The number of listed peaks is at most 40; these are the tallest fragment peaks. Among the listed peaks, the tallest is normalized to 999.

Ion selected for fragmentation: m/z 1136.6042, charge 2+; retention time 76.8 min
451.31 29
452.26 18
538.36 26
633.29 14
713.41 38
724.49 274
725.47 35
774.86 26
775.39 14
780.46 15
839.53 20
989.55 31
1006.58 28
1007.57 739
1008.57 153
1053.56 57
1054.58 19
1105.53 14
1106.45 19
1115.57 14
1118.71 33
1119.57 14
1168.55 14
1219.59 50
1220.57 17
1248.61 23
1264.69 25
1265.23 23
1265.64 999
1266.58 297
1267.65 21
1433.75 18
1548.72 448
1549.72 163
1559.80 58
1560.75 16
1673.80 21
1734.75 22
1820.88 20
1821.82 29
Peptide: [TMTpro]-FFNPSRPDPADWSK[TMTpro] (0.99)
Modifications: a TMTpro tag on the N-terminus and a TMTpro tag on K14 | Elemental formula: C93[13C]14H156N22[15N]4O28 | Share of listed intensity explained: 93% | Bond coverage: 8 of 13 | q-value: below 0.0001 | Precursor neutral mass: 2271.194 Da | Order taken from the database: F1-F2, P4-R6, P7-D8, P9-A10
Annotation: [(451.31, "y1"), (538.36, "y2"), (724.49, "y3"), (839.53, "y4"), (1007.57, "y6"), (1219.59, "y8"), (1559.80, "y11"), (1673.80, "y12"), (713.41, "b3"), (1053.56, "b6"), (1265.64, "b8"), (1433.75, "b10"), (1548.72, "b11"), (774.86, "b11++"), (1734.75, "b12"), (1821.82, "b13"), (989.55, "y6-H2O"), (1105.53, "y7-NH3"), (1248.61, "b8-NH3"), (725.47, "y3 iso1"), (1008.57, "y6 iso1"), (1054.58, "b6 iso1"), (1220.57, "y8 iso1"), (1266.58, "b8 iso1"), (1549.72, "b11 iso1"), (1560.75, "y11 iso1")]

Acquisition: Sample source (organism): Streptomyces formicae. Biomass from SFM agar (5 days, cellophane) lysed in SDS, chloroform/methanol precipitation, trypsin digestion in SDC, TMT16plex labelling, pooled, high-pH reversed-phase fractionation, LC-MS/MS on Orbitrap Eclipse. Proteolysis was carried out with trypsin. Spectra were recorded on Orbitrap Eclipse using CID fragmentation. The fragment scans are low resolution (about ±0.5 m/z).